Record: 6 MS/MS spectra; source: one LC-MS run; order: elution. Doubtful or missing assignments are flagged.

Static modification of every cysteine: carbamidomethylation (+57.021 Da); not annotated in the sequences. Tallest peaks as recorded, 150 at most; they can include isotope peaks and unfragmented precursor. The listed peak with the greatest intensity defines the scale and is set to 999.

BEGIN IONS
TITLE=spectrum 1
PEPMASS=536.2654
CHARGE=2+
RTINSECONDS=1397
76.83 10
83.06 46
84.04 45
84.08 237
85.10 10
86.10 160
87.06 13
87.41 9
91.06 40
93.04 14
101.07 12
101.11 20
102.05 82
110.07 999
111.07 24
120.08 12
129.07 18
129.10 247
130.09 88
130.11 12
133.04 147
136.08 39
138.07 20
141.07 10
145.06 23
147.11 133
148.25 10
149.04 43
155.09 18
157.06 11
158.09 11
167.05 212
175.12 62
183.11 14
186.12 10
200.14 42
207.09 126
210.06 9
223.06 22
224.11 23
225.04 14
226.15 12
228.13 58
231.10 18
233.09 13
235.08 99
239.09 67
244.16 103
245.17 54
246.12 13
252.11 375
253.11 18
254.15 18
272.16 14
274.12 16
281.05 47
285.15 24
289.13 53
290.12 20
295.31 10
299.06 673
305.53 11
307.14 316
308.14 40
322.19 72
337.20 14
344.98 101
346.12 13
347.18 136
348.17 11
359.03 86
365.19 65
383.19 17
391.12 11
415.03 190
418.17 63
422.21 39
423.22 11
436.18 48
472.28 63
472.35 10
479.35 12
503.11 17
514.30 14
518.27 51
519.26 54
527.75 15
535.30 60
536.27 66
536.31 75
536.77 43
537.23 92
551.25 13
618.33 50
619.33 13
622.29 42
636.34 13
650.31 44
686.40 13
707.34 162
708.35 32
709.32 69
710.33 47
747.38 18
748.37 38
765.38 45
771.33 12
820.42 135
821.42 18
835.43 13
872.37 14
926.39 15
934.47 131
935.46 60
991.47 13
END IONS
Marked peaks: 84.04 immonium Q-NH3; 86.10 immonium L/I; 87.06 immonium N; 101.07 immonium Q; 110.07 immonium H; 111.07 immonium H isotope; 136.08 immonium Y; 158.09 y1-NH3+; 175.12 y1+; 224.11 a2+; 235.08 b2-NH3+; 252.11 b2+; 253.11 b2+ isotope; 337.20 a3+; 347.18 b3-H2O+; 348.17 b3-NH3+; 365.19 b3+; 527.75 parent-NH3++; 536.27 parent++; 536.77 parent++ isotope; 707.34 y6+; 820.42 y7+; 821.42 y7+ isotope; 934.47 y8+
First choice: HNLSPQGYR, less likely, 30%

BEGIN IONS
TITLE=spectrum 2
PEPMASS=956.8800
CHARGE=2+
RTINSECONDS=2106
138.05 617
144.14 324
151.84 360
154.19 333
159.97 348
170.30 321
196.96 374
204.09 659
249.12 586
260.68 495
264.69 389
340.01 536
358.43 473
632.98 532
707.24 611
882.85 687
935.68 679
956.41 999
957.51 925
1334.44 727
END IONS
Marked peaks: 1334.44 b12+
First choice: FSSNCFGGDSDCEGFVK, less likely, 25%

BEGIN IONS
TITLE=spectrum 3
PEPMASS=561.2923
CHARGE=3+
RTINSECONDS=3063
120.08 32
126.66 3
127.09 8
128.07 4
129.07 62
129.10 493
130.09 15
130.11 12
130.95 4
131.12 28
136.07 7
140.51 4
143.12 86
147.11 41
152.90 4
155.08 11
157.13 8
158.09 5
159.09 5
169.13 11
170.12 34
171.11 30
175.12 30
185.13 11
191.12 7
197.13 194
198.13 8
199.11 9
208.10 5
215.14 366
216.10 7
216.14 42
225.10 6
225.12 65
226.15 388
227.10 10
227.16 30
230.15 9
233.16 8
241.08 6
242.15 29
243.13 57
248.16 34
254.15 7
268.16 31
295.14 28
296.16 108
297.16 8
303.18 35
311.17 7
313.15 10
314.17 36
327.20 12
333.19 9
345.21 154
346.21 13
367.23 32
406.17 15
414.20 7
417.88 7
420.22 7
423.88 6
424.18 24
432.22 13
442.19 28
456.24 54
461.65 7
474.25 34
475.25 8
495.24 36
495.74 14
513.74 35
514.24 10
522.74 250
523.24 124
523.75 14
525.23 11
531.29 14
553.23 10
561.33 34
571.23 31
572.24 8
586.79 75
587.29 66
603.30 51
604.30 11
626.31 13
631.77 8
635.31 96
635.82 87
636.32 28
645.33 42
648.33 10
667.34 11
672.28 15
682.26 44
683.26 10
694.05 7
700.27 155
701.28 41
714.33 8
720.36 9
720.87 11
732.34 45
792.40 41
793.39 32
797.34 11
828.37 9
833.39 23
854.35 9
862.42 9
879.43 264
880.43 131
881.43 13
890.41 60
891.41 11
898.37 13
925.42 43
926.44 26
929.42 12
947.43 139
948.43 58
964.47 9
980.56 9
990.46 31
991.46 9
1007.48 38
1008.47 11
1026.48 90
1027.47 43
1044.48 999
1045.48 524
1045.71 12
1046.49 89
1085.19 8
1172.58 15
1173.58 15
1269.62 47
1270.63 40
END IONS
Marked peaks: no assignments
First choice: no confident match

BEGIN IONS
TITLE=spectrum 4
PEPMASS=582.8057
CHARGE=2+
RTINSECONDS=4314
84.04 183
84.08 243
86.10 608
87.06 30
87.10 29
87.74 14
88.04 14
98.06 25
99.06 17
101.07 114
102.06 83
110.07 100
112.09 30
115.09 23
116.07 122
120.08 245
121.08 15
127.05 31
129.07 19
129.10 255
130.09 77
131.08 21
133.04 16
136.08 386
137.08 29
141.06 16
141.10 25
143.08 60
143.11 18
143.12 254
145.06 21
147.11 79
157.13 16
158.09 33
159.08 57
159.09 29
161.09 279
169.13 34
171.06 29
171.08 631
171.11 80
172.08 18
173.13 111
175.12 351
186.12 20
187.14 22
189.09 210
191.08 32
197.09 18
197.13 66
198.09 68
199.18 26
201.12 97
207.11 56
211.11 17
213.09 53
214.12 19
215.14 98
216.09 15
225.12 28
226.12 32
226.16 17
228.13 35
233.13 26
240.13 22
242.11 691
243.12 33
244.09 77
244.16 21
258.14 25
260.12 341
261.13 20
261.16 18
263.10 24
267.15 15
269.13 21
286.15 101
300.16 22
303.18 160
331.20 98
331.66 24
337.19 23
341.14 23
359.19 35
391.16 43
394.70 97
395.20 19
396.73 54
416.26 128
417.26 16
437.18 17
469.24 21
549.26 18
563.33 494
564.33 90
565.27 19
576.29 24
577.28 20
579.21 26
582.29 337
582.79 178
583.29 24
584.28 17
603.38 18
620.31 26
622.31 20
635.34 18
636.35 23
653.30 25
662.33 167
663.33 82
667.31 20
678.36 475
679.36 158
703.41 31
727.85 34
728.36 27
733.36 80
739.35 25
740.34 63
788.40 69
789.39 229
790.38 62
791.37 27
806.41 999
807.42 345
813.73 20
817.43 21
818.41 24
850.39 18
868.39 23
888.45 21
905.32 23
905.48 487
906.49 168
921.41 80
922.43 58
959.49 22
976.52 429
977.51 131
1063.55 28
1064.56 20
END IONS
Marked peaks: no assignments
First choice: no peptide assigned

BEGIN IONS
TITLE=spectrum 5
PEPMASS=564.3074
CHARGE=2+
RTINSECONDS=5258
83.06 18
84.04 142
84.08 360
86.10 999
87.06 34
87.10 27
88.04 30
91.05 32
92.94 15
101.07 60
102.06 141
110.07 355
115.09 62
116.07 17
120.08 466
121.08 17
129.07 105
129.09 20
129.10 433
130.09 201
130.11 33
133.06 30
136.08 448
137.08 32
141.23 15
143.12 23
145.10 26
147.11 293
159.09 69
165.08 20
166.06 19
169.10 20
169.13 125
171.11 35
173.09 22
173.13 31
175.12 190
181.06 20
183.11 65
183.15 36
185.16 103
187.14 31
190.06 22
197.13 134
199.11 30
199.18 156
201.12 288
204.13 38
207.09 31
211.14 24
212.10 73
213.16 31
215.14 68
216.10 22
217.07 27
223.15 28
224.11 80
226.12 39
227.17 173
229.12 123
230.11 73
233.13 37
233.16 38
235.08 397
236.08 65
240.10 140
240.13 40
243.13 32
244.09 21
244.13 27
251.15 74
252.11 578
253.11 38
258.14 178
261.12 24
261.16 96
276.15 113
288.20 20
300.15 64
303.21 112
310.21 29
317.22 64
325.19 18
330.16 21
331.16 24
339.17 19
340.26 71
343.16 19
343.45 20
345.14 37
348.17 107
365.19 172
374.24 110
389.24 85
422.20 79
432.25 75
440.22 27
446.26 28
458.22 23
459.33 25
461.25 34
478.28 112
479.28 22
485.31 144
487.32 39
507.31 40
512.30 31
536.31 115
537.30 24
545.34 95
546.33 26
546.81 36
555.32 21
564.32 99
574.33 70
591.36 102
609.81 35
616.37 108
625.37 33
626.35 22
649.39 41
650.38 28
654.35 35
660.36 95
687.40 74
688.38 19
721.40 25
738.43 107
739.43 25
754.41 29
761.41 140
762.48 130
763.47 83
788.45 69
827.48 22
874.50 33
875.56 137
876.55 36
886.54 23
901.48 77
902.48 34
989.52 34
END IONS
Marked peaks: no assignments
First choice: unknown
Several fragments fit a peptide of similar m/z: NHILLFLEK (2+), giving 147.11 y1+; 252.11 b2+; 276.15 y2+; 365.19 b3+; 389.24 y3+; 478.28 b4+; 536.31 y4+; 591.36 b5+; 649.39 y5+; 738.43 b6+; 875.56 y7+

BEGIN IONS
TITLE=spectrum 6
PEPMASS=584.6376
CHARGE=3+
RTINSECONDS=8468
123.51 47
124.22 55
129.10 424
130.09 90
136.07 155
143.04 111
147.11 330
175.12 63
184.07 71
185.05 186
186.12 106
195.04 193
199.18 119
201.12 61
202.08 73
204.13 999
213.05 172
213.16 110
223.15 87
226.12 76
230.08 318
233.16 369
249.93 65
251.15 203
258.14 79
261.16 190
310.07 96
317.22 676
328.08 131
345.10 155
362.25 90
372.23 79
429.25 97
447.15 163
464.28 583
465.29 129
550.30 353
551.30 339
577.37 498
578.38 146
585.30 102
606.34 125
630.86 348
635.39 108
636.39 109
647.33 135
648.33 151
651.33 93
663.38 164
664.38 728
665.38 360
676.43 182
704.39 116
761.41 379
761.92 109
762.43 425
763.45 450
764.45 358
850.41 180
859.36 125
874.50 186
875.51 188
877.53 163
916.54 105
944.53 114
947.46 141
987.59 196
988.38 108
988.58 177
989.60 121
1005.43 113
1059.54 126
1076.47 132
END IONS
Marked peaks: 129.10 y1-H2O+; 130.09 y1-NH3+; 147.11 y1+; 186.12 y2-H2O+; 202.08 a2+; 204.13 y2+; 213.05 b2-NH3+; 230.08 b2+; 317.22 y3+; 328.08 b3-NH3+; 345.10 b3+; 464.28 y4+; 465.29 y4+ isotope; 577.37 y5+; 578.38 y5+ isotope; 630.86 y11++; 676.43 y6+; 704.39 y12++; 859.36 b7-NH3+; 988.38 b8-NH3+; 1005.43 b8+; 1076.47 b9+
First choice: DNDFIRDEAVLFLGK, almost certain, 99%
Modifications: none
Formula: C79H122N20O25
Calculated monoisotopic mass: 1750.8890 Da
Bond coverage: 10 of 14

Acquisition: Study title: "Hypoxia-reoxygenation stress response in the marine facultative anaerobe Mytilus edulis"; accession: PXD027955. The sample under study is from Mytilus edulis. Recorded for this sample: material: digestive gland mitochondria; extract: phosphoprotein enrichment; treatment: normoxic control. Proteolysis was carried out with trypsin. The experiment used Q Exactive as its mass spectrometer.